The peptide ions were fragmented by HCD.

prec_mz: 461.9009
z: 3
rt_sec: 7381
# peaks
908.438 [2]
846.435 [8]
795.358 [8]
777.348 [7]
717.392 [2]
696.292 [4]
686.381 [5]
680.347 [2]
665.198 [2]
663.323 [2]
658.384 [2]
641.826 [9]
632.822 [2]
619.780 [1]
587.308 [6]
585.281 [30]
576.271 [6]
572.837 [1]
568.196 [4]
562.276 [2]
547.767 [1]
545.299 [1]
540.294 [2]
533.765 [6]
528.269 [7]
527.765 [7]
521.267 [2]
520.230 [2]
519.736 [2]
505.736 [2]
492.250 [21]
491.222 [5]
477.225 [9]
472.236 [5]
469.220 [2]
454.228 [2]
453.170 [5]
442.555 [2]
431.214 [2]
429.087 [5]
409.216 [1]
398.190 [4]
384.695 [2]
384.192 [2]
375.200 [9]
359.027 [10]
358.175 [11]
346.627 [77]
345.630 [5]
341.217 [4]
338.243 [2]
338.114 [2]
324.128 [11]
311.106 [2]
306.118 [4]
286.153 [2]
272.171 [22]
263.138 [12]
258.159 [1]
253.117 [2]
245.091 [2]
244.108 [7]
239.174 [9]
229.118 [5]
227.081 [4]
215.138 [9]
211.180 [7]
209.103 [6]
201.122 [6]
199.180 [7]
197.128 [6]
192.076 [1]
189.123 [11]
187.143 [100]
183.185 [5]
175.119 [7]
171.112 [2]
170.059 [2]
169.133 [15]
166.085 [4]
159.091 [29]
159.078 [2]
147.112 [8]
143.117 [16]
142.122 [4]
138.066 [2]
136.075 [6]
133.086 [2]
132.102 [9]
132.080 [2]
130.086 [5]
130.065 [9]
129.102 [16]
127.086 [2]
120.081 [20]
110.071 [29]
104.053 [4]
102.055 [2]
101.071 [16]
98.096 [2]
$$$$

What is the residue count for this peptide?
Its length is 12 residues.

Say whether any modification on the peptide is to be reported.
No, there is none to report.

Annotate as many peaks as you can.
y1 +L: 132.102
y2 +G: 189.123
y3 +W: 375.200
y6 +DKV: 717.392
y7 +E: 846.435
y8²⁺ +H: 492.250
y9²⁺ +A: 527.765
y10²⁺ +D: 585.281
y11²⁺ +L: 641.826
b2 +TL: 215.138
y2-H2O: 171.112
y10-H2O²⁺: 576.271
y11-H2O²⁺: 632.822
b2-H2O: 197.128
a2: 187.143
internal-DAH: 324.128
internal-DAHE: 453.170
internal-EDKV: 472.236
immonium E: 102.055
immonium H: 110.071
immonium W: 159.091
y9²⁺+i: 528.269

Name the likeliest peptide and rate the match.
TLDAHEDKVWGL
How sure: 0.99

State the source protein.
Transducin beta-like protein 3 (TBL3, Q12788), residues 600 to 611.

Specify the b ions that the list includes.
b2.

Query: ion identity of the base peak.
Ion: a2. m/z: 187.143. Corresponds to the first 2 residues (TL), charge 1+, minus CO.

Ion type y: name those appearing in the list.
y1, y2, y3, y6, y7, y8, y9, y10 and y11.